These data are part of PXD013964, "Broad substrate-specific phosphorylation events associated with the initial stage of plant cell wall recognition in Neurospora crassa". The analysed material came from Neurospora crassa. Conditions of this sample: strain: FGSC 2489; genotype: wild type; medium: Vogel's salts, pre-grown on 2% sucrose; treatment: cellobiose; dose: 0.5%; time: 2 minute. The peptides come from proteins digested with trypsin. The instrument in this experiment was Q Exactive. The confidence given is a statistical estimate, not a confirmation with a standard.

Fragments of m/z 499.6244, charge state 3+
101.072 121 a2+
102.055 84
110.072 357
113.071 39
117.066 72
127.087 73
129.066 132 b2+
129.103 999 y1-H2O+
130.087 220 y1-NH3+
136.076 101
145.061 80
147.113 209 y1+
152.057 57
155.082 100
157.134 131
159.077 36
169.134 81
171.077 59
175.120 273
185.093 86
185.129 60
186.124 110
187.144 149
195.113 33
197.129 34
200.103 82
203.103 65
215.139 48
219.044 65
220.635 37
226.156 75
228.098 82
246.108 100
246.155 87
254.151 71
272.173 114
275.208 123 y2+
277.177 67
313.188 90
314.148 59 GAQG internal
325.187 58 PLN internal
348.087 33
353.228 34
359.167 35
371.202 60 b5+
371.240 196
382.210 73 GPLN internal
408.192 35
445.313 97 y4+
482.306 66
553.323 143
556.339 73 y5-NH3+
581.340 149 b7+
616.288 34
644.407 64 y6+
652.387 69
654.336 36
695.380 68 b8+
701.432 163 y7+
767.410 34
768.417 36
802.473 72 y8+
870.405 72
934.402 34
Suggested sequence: AGGKGPLNTGAQGIKK
Confidence: 0.99
PTMs: none
Calculated monoisotopic mass: 1495.8471 Da
Intensity explained: 42%
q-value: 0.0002
Residues the ladder does not order: A1-G2, G3-G5, P6-L7, A11-Q12, G13-I14